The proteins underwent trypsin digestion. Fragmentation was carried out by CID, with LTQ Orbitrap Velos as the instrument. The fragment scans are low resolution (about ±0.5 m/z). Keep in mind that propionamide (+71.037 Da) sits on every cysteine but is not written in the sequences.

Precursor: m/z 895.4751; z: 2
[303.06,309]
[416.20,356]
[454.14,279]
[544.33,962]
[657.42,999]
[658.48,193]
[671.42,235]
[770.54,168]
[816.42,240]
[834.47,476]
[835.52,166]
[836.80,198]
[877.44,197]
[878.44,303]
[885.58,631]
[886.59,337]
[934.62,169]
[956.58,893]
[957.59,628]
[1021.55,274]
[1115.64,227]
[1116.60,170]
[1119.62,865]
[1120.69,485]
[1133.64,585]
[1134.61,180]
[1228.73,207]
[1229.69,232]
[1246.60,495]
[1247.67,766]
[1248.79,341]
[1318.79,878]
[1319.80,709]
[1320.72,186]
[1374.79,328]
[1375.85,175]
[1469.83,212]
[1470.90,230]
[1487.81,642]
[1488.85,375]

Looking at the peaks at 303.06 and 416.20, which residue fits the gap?
Subtraction gives 113.14, which matches the residue mass of leucine or isoleucine (L/I) (113.08).

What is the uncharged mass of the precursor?
Result 1788.936 Da; calc: (m/z − 1.00728) × 2.

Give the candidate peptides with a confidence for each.
1. DVGTVAQYADILQIGAR (99%)

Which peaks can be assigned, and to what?
y3 +GAR at 303.06 | y4 +I at 416.20 | y5 +Q at 544.33 | y6 +L at 657.42 | y7 +I at 770.54 | y8 +D at 885.58 | y9 +A at 956.58 | y10 +Y at 1119.62 | y11 +Q at 1247.67 | y12 +A at 1318.79 | b7 at 671.42 | b8 +Y at 834.47 | b11 +ADI at 1133.64 | b12 +L at 1246.60 | b13 +Q at 1374.79 | b14 +I at 1487.81 | b5-H2O at 454.14 | b8-H2O at 816.42 | b11-H2O at 1115.64 | b12-H2O at 1228.73 | b14-H2O at 1469.83 | b14-NH3 at 1470.90 | a9 at 877.44 | y11-H2O or b12-NH3 at 1229.69 | y6 13C at 658.48 | b8 13C at 835.52 | y9 13C at 957.59 | b11-H2O 13C at 1116.60 | y10 13C at 1120.69 | b11 13C at 1134.61 | y11 13C at 1248.79 | y12 13C at 1319.80 | b13 13C at 1375.85 | b14 13C at 1488.85